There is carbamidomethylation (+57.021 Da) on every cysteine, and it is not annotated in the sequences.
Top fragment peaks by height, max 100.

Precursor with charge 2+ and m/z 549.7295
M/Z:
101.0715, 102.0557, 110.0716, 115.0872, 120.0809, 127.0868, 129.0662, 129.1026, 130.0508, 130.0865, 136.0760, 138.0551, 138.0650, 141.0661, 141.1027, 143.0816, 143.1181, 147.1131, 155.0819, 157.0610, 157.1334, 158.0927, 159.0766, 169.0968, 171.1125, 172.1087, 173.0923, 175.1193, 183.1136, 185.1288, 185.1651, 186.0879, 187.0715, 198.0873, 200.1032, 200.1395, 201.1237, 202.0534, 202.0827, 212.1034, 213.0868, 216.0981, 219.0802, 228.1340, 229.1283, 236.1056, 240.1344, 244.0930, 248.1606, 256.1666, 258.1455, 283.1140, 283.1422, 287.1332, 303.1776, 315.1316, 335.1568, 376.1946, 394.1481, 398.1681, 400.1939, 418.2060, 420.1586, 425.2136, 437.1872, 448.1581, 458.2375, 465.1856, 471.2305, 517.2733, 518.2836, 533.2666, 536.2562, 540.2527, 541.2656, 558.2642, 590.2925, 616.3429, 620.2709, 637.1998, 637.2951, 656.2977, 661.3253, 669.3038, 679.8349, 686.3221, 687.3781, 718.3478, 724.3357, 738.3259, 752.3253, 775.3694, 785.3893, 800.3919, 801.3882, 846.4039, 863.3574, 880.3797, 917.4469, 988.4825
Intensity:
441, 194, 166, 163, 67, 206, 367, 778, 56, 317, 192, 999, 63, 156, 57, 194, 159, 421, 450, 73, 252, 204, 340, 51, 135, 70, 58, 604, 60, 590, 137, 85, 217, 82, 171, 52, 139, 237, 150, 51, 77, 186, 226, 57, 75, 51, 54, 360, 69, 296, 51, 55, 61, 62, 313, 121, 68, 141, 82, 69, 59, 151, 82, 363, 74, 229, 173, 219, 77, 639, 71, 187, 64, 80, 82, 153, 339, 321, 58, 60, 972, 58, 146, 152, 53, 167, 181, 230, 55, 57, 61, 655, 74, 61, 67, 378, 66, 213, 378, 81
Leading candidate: AM(+15.99)QDPDYSR (0.99)
Modifications: oxidation on M2
Formula: C44H67N13O18S
Precursor mass error: -0.3 ppm
Explained intensity: 21%
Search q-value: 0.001
Measured neutral mass: 1097.444 Da
Fragment matches: {"637.30": "y5", "175.12": "y1", "155.08": "b2-CH4SO", "101.07": "Q immonium", "425.21": "y3", "219.08": "b2", "880.38": "y7", "158.09": "y1-NH3", "136.08": "Y immonium", "398.17": "b4-CH4SO", "863.36": "y7-NH3", "752.33": "y6", "283.14": "b3-CH4SO", "620.27": "y5-NH3"}

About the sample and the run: Species: Chlorella vulgaris. Sample details: material: whole cells; treatment: spark discharge; extract: pellet; time: directly processed. Digestion protease: trypsin. Precursors were fragmented using HCD; instrument: Q Exactive.